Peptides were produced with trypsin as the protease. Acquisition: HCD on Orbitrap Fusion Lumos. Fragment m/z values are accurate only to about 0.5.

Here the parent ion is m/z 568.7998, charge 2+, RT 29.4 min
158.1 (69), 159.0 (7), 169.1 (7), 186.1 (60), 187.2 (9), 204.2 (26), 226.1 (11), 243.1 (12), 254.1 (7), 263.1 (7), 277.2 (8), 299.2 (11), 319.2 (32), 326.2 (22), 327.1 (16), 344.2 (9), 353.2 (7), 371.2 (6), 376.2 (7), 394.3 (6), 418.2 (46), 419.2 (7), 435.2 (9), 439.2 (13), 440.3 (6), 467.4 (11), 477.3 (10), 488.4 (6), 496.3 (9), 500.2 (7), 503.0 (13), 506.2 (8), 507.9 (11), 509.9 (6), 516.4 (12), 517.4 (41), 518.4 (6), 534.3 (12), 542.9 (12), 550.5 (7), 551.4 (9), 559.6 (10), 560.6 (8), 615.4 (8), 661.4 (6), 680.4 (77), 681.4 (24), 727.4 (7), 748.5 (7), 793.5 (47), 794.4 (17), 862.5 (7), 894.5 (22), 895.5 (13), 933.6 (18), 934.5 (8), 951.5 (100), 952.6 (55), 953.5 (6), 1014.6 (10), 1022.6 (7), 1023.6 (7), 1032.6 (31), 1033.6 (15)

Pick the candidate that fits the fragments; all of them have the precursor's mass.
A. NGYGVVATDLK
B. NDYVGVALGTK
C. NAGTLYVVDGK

C, which is NAGTLYVVDGK. Matched b and y ion counts: 2 for A, 2 for B and 13 for C.

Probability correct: 99%
Ion assignments:
a2	158.1
b2-NH3	169.1
b2	186.1
y2	204.2
b3-NH3	226.1
b3	243.1
y3	319.2
b4-H2O	326.2
b4	344.2
y4	418.2
y4 iso1	419.2
y10-H2O^2+	503.0
y5	517.4
y5 iso1	518.4
y6	680.4
y6 iso1	681.4
y7	793.5
y7 iso1	794.4
y8	894.5
y8 iso1	895.5
b9	933.6
y9	951.5
y9 iso1	952.6
y10	1022.6